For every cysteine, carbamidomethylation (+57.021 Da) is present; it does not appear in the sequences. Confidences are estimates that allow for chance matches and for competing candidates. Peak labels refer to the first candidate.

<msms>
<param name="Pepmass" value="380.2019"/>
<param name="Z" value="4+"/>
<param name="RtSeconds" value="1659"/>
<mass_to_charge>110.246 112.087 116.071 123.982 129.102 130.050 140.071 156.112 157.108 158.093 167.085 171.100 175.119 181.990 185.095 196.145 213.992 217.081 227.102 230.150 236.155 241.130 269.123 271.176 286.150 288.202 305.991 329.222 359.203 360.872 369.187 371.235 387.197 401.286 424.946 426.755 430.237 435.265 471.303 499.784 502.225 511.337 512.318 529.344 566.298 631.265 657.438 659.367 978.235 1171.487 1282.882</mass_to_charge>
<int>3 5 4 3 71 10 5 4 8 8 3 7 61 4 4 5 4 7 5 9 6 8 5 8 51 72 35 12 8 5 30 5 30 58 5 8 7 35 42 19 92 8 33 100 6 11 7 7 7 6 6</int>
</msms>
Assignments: y1 at 175.119, y2 at 288.202, y3 at 401.286, y4 at 529.344, y5 at 657.438, y5++ at 329.222, y9++ at 566.298, b2 at 286.150, b3 at 387.197, b4 at 502.225, b5 at 631.265, y1-H2O at 157.108, y1-NH3 at 158.093, y2-NH3 at 271.176, y4-NH3 at 512.318, y6-NH3++ at 371.235, y7-H2O++ at 435.265, y8-H2O++ at 499.784, b2-NH3 at 269.123, b3-H2O at 369.187, b3-H2O++ at 185.095, a3 at 359.203, int(TD) at 217.081, int(TK) at 230.150, R-NH3 immonium at 112.087
Call: RETDEETKQILR
Reliability: 99%
Calculated mass: 1516.7845 Da; Intensity explained: 71%; Bonds covered: 9 of 11; Protein: DNA-directed RNA polymerase III subunit RPC4 (POLR3D, P05423)

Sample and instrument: Sample origin: Homo sapiens. Digestion enzyme: trypsin. Note that fragmentation was by HCD.